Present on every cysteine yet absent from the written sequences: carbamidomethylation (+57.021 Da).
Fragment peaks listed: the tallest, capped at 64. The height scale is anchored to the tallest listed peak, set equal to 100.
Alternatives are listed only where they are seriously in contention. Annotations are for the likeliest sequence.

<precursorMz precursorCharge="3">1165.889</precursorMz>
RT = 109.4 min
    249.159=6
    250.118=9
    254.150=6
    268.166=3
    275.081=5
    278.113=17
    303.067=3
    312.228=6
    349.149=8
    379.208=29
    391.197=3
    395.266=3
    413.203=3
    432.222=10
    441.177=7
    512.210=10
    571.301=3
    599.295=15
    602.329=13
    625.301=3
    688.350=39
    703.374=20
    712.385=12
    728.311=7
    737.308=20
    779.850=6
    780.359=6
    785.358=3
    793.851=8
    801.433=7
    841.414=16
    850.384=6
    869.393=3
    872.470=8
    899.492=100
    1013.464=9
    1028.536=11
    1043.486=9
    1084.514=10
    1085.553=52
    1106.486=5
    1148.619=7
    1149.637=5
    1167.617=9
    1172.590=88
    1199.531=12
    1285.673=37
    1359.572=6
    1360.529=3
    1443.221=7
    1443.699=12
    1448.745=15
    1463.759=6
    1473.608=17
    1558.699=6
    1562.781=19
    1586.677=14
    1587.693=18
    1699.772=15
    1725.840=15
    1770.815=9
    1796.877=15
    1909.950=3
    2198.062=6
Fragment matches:
ion	m/z
y4	432.222
y6 +GL	602.329
y7 +T	703.374
y9 +PV	899.492
y10 +E	1028.536
y11 +G	1085.553
y12 +S	1172.590
y13 +I	1285.673
y14 +Y	1448.745
y15 +N	1562.781
y16 +Y	1725.840
y17 +A	1796.877
y18 +I	1909.950
b3 +LYN	391.197
b5 +HA	599.295
b6 +L	712.385
b7 +E	841.414
b9 +GD	1013.464
b10 +A	1084.514
b11 +D	1199.531
b12 +C	1359.572
b14 +GG	1473.608
b14++	737.308
b15 +L	1586.677
b15++	793.851
b16 +I	1699.772
b16++	850.384
b17 +A	1770.815
b14-H2O++	728.311
a2	249.159
a5	571.301
a15	1558.699
internal-YN-CO	250.118
internal-CGG	275.081
internal-YN	278.113
internal-AYN	349.149
internal-YNY	441.177
internal-AYNY	512.210
b15 13C	1587.693
Call: LYNHALEGDADCGGLIAYNYISGEPVTGLAEGR
Estimated probability: 0.99
Bond coverage: 22 of 32

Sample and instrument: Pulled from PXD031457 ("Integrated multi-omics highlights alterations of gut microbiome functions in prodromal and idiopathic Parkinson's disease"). Recorded for this sample: organism: human gut metagenome; material: feces. Proteins were subjected to digestion with trypsin. The spectra were recorded on Q Exactive HF.